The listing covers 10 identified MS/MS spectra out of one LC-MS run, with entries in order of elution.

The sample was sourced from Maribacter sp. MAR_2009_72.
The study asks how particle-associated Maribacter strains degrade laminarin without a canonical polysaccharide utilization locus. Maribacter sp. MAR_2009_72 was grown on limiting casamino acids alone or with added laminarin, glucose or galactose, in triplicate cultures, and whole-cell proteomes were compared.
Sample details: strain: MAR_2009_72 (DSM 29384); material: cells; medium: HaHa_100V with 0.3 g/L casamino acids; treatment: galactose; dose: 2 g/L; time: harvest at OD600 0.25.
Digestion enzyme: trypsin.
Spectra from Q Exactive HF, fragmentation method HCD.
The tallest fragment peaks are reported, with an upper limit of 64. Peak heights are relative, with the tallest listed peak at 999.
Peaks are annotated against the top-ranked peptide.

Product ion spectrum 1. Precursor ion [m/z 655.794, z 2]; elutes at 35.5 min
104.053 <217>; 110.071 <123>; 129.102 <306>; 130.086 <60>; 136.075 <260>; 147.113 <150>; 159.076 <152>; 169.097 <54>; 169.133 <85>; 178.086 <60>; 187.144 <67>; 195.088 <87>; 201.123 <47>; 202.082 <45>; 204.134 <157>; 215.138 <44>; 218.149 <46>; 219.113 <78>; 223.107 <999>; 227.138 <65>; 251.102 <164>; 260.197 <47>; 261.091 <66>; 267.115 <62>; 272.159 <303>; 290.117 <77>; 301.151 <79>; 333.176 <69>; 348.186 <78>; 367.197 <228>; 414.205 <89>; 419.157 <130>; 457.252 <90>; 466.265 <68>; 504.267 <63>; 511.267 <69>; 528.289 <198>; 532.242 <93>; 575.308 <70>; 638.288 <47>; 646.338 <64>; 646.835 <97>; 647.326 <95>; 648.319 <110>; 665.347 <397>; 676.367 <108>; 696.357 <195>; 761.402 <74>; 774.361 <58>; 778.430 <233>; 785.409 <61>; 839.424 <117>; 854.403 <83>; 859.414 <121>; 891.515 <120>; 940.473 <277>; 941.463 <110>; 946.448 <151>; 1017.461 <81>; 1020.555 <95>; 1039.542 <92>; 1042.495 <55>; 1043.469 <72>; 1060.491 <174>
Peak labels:
147.113 → y1 +K
204.134 → y2 +G
367.197 → y3 +Y
466.265 → y4 +V
696.357 → y6 +SE(me)
859.414 → y7 +Y
946.448 → y8 +S
1060.491 → y9 +N
251.102 → b2 +SY
129.102 → y1-18
130.086 → y1-17
1043.469 → y9-17
223.107 → a2
136.075 → imm. Y
Top hit: SYNSYSE(me)VYGK 90%
Calculated monoisotopic mass: 1309.5826 Da; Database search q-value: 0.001; Neutral mass: 1309.573 Da

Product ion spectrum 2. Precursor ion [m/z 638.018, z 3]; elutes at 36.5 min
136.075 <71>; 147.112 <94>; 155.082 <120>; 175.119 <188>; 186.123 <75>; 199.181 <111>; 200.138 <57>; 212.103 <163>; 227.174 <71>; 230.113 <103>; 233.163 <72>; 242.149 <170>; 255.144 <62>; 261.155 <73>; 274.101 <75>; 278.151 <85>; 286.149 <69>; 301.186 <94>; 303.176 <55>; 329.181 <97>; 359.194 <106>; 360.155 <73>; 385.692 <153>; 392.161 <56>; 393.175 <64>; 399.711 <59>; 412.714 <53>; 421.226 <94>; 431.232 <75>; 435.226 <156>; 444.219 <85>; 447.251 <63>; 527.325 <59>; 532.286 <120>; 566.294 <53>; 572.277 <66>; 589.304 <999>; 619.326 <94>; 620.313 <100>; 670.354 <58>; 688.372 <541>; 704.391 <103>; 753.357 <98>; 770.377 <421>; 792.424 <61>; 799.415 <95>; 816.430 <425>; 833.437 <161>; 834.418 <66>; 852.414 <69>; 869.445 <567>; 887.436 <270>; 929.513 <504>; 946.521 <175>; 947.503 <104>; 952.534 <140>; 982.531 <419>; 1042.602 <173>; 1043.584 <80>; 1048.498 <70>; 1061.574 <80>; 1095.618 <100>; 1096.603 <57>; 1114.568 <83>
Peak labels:
175.119 → y1 +R
303.176 → y2 +Q
431.232 → y3 +Q
532.286 → y4 +T
589.304 → y5 +G
688.372 → y6 +V
816.430 → y7 +Q
929.513 → y8 +L
1042.602 → y9 +I
200.138 → b2 +KA
770.377 → b7
385.692 → b7^2
869.445 → b8 +V
435.226 → b8^2
982.531 → b9 +I
1095.618 → b10 +L
286.149 → y2-17
572.277 → y5-17
399.711 → y7-18^2
753.357 → b7-17
852.414 → b8-17
199.181 → IL-28 internal
212.103 → TQ-18 internal
227.174 → IL internal
230.113 → TQ internal
242.149 → LQ internal
Top hit: KAVQDNNVILQVGTQQR via the M+1 peak 99%
Calculated monoisotopic mass: 1910.0334 Da; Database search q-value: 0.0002; Neutral mass: 1911.032 Da (M+1 peak)

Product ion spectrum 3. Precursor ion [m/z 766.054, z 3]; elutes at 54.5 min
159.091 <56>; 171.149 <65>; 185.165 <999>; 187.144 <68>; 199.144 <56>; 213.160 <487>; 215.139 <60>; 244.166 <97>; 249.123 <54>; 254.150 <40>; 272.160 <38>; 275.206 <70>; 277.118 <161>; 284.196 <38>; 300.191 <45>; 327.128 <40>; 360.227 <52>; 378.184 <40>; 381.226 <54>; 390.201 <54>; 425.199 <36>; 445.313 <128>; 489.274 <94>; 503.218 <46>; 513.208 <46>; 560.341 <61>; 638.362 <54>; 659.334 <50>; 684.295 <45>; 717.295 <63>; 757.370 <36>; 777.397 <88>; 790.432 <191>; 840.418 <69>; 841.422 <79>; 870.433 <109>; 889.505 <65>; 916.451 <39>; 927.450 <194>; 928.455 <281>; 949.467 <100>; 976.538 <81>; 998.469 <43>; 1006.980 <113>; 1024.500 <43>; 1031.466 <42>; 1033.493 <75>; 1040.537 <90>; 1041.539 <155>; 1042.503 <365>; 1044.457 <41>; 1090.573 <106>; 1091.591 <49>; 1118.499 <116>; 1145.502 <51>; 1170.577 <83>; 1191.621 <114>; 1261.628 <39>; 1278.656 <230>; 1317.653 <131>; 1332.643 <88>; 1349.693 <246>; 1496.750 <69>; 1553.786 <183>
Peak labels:
275.206 → y2 +KK
445.313 → y4 +GI
560.341 → y5 +D
790.432 → y7 +TE
889.505 → y8 +V
976.538 → y9 +S
1090.573 → y10 +N
1191.621 → y11 +T
1278.656 → y12 +S
1349.693 → y13 +A
1496.750 → y14 +F
1553.786 → y15 +G
777.397 → y15^2
870.433 → y16^2 +W
949.467 → y18^2 +GT
1006.980 → y19^2 +N(deam)
1042.503 → y20^2 +A
213.160 → b2 +VI
284.196 → b3 +A
272.160 → y5-17^2
1261.628 → y12-17
998.469 → y19-17^2
1033.493 → y20-18^2
185.165 → a2
159.091 → imm. W
Top hit: VIAN(deam)GTWGFASTNSVTEDGIKK 90%
Calculated monoisotopic mass: 2295.1383 Da; Neutral mass: 2295.140 Da

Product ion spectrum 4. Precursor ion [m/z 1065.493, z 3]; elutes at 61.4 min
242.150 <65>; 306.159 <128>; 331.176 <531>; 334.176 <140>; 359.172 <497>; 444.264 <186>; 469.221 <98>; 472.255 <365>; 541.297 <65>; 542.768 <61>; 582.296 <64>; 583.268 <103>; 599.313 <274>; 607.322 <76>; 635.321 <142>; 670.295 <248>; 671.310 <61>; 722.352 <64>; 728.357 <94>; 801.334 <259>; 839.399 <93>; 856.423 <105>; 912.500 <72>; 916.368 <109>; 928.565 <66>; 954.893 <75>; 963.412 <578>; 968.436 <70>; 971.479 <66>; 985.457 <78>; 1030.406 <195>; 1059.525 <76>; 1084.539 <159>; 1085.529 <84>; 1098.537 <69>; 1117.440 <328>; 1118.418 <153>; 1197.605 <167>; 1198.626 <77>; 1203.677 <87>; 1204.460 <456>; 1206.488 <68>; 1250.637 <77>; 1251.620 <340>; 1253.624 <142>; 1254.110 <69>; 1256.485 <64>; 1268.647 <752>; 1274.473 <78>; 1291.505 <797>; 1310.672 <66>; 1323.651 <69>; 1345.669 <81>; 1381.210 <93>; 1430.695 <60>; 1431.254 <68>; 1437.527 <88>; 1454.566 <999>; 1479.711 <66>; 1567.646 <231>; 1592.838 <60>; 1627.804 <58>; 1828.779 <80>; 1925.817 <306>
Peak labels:
306.159 → y2 +MR
469.221 → y3 +Y
583.268 → y4 +N
670.295 → y5 +S
801.334 → y6 +M
916.368 → y7 +D
1030.406 → y8 +N
1117.440 → y9 +S
1204.460 → y10 +S
1291.505 → y11 +S
1454.566 → y12 +Y
1567.646 → y13 +I
1828.779 → y16 +GGF
1925.817 → y17 +P
963.412 → y17^2
541.297 → b5
1084.539 → b10
542.768 → b10^2
1197.605 → b11 +L
599.313 → b11^2
1268.647 → b12 +A
1274.473 → y11-17
1437.527 → y12-17
954.893 → y17-17^2
1250.637 → b12-18
1251.620 → b12-17
359.172 → PGGF internal
472.255 → PGGFI internal
635.321 → PGGFIY internal
Top hit: VAIEQEKGDNLAPGGFIYSSSNDMSNYMR via the M+1 peak 99%
Calculated monoisotopic mass: 3192.4492 Da; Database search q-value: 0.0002; Neutral mass: 3193.457 Da (M+1 peak)

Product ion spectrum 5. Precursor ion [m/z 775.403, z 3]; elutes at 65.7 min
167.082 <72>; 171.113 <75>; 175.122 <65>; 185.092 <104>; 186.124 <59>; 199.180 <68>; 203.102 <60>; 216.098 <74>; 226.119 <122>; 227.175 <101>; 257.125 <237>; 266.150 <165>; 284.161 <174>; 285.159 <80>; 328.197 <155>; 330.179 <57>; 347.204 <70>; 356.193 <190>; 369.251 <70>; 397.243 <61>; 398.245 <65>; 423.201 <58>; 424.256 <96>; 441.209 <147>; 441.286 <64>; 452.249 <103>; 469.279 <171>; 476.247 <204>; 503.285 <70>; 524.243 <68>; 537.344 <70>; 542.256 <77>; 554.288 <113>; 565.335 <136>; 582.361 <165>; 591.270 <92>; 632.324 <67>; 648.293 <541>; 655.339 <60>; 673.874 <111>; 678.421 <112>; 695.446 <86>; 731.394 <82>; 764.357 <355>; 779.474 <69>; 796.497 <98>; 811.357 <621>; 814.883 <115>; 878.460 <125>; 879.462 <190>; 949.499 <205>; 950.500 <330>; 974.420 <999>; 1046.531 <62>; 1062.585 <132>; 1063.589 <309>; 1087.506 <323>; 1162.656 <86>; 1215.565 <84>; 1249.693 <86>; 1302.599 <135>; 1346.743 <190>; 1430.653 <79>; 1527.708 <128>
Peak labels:
347.204 → y3 +TAR
476.247 → y4 +E
591.270 → y5 +D
648.293 → y6 +G
811.357 → y7 +Y
974.420 → y8 +Y
1087.506 → y9 +I
1215.565 → y10 +Q
1302.599 → y11 +S
1430.653 → y13 +GA
1527.708 → y14 +P
764.357 → y14^2
814.883 → y15^2 +T
257.125 → b3 +AAN
356.193 → b4 +V
469.279 → b5 +L
582.361 → b6 +L
695.446 → b7 +L
796.497 → b8 +T
330.179 → y3-17
452.249 → b5-17
565.335 → b6-17
678.421 → b7-17
779.474 → b8-17
328.197 → a4
199.180 → LL-28 internal
216.098 → SQ internal
226.119 → PGA internal
227.175 → LL internal
441.209 → PGASQ internal
Top hit: AANVLLLTPGASQIYYGDETAR via the M+1 peak 99%
Calculated monoisotopic mass: 2322.1856 Da; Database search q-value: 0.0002; Neutral mass: 2323.187 Da (M+1 peak)

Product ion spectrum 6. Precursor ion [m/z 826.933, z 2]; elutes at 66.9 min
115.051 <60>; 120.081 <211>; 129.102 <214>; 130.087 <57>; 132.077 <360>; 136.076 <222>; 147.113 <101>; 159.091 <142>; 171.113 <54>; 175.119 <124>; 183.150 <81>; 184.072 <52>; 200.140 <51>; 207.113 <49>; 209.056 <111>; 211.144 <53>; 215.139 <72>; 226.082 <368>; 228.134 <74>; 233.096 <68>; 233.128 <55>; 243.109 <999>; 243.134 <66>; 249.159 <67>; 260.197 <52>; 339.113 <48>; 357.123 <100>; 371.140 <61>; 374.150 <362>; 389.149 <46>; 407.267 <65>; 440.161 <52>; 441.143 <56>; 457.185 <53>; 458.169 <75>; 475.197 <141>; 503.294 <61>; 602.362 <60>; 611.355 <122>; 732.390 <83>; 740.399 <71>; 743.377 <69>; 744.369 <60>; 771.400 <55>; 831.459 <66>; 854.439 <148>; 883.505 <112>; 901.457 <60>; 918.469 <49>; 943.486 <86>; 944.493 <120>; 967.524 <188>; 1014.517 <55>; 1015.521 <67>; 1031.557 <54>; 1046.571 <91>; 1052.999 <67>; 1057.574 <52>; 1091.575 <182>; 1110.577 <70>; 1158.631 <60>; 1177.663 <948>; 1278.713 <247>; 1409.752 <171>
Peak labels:
147.113 → y1 +K
260.197 → y2 +I
407.267 → y3 +F
611.355 → y5 +GF
740.399 → y6 +E
854.439 → y7 +N
967.524 → y8 +L
1177.663 → y10 +PI
1278.713 → y11 +T
1409.752 → y12 +M
243.109 → b2 +NQ
374.150 → b3 +M
475.197 → b4 +T
129.102 → y1-18
130.087 → y1-17
226.082 → b2-17
357.123 → b3-17
457.185 → b4-18
458.169 → b4-17
183.150 → PI-28 internal
200.140 → LN-28 internal
211.144 → PI internal
228.134 → LN internal
233.096 → MT internal
120.081 → imm. F
Top hit: NQMTPILNEGFFIK via the M+1 peak 99%
Calculated monoisotopic mass: 1650.8440 Da; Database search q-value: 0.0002; Neutral mass: 1651.851 Da (M+1 peak)

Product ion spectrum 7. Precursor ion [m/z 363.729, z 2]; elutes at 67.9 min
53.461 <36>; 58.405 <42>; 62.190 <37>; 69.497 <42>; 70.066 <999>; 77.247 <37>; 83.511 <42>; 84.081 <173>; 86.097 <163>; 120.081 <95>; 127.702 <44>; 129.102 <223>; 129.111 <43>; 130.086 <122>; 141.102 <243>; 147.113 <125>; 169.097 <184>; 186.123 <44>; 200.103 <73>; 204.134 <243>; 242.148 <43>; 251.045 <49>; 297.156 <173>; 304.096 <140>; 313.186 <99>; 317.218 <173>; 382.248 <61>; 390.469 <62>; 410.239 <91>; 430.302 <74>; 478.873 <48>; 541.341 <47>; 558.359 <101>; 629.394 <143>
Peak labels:
147.113 → y1 +K
204.134 → y2 +G
317.218 → y3 +L
430.302 → y4 +I
558.359 → y5 +Q
629.394 → y6 +A
169.097 → b2 +PA
297.156 → b3 +Q
410.239 → b4 +I
129.102 → y1-18
130.086 → y1-17
186.123 → y2-18
141.102 → a2
200.103 → AQ internal
242.148 → QI internal
313.186 → AQI internal
70.066 → imm. P
84.081 → imm. K-17
86.097 → imm. L/I
Top hit: PAQILGK 99%
Calculated monoisotopic mass: 725.4436 Da; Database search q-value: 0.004; Neutral mass: 725.443 Da; Cleavage: one end was not made by the enzyme

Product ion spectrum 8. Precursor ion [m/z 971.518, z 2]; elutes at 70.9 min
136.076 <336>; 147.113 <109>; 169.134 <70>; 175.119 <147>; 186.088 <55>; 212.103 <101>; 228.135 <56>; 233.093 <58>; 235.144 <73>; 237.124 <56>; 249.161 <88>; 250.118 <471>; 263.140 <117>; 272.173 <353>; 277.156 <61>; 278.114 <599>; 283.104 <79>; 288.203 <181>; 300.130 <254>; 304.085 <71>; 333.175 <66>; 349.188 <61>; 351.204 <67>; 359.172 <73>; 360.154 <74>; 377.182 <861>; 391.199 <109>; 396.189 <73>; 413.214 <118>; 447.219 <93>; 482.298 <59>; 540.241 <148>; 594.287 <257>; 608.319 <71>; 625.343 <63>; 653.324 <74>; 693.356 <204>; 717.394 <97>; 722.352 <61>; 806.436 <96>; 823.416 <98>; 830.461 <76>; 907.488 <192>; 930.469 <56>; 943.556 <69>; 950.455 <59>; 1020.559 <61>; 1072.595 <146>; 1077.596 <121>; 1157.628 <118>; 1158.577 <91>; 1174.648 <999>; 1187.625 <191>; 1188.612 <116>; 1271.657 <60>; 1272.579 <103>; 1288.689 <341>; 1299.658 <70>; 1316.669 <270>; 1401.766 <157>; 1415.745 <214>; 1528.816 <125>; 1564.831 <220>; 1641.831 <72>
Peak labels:
147.113 → y1 +K
333.175 → y3 +GE
447.219 → y4 +N
594.287 → y5 +F
693.356 → y6 +V
806.436 → y7 +I
907.488 → y8 +T
1020.559 → y9 +L
1077.596 → y10 +G
1174.648 → y11 +P
1288.689 → y12 +N
1401.766 → y13 +L
1564.831 → y14 +Y
278.114 → b2 +NY
377.182 → b3 +V
540.241 → b4 +Y
653.324 → b5 +L
1157.628 → y11-17
1271.657 → y12-17
359.172 → b3-18
360.154 → b3-17
250.118 → a2
349.188 → a3
212.103 → NP internal
228.135 → LN internal
235.144 → YV-28 internal
249.161 → YL-28 internal
263.140 → YV internal
277.156 → YL internal
391.199 → YLN internal
482.298 → PGLTI internal
136.076 → imm. Y
Top hit: NYVYLNPGLTIVFNGEK via the M+1 peak 99%
Calculated monoisotopic mass: 1940.0044 Da; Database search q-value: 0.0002; Neutral mass: 1941.021 Da (M+1 peak)

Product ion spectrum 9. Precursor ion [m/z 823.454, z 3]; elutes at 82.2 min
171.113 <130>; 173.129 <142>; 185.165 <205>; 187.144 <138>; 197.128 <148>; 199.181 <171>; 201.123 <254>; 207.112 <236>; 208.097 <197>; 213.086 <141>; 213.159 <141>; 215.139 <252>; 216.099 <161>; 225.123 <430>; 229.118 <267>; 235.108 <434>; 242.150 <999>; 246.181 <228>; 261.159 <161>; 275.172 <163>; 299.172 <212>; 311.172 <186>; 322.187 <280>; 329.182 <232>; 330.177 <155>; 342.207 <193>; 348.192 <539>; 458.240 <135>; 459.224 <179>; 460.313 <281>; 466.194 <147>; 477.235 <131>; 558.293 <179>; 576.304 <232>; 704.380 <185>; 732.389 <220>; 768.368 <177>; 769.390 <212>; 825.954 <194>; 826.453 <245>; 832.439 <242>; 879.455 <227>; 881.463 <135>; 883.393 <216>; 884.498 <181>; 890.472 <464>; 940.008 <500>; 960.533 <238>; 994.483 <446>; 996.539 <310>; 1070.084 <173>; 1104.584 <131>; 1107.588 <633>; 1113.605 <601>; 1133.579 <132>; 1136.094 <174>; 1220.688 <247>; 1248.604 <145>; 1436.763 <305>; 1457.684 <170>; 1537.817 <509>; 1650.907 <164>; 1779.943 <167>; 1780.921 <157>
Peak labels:
246.181 → y2 +VK
460.313 → y4 +TL
704.380 → y6 +ED
832.439 → y7 +Q
960.533 → y8 +K
1107.588 → y9 +F
1220.688 → y10 +I
1436.763 → y12 +SE
1537.817 → y13 +T
1650.907 → y14 +I
825.954 → y14^2
1779.943 → y15 +E
890.472 → y15^2
940.008 → y16^2 +V
996.539 → y17^2 +L
1070.084 → y18^2 +F
1113.605 → y19^2 +S
242.150 → b2 +LQ
329.182 → b3 +S
881.463 → y15-18^2
1104.584 → y19-18^2
225.123 → b2-17
311.172 → b3-18
458.240 → b4-18
459.224 → b4-17
185.165 → LV-28 internal
187.144 → IT-28 internal
197.128 → IT-18 internal
201.123 → VE-28 internal
207.112 → SF-28 internal
213.159 → LV internal
215.139 → IT internal
216.099 → QS internal
229.118 → VE internal
235.108 → SF internal
261.159 → FL internal
348.192 → SFL internal
477.235 → SEIF internal
826.453 → y14^2 13C
Top hit: LQSFLVEITSEIFKQEDTLVK via the M+1 peak 99%
Calculated monoisotopic mass: 2466.3258 Da; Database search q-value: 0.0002; Neutral mass: 2467.340 Da (M+1 peak)

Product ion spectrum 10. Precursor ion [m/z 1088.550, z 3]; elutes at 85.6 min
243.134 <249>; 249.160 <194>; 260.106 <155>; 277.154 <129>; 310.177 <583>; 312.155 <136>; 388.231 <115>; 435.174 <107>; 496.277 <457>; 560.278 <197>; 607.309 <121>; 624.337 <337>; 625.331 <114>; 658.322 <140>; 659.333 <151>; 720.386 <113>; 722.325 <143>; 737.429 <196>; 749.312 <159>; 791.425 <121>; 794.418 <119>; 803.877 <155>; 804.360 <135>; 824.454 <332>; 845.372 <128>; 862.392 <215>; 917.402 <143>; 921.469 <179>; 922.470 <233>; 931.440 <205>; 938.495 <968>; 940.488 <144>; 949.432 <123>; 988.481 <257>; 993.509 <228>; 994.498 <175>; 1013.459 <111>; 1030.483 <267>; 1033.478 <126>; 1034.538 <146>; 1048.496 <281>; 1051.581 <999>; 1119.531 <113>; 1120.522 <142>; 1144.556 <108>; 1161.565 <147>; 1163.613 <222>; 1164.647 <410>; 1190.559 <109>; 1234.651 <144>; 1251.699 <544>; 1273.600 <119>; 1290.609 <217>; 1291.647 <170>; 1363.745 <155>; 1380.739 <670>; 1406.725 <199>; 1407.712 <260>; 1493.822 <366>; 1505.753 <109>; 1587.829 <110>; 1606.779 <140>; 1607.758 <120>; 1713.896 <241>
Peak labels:
310.177 → y2 +YK
496.277 → y4 +SV
624.337 → y5 +Q
737.429 → y6 +I
824.454 → y7 +S
938.495 → y8 +N
1051.581 → y9 +I
1164.647 → y10 +L
1251.699 → y11 +S
1380.739 → y12 +E
1493.822 → y13 +I
1713.896 → y15 +GY
277.154 → b2 +LY
749.312 → b6
862.392 → b7 +L
949.432 → b8 +S
1048.496 → b9 +V
1161.565 → b10 +I
1290.609 → b11 +E
607.309 → y5-17
720.386 → y6-17
1034.538 → y9-17
1234.651 → y11-17
845.372 → b7-17
1030.483 → b9-18
1144.556 → b10-17
1273.600 → b11-17
249.160 → a2
243.134 → IE internal
260.106 → MQ internal
Top hit: LYQNDDLSVIEMQGYIESLINSIQSVYK via the M+1 peak 99%
Calculated monoisotopic mass: 3261.6115 Da; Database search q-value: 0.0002; Neutral mass: 3262.628 Da (M+1 peak)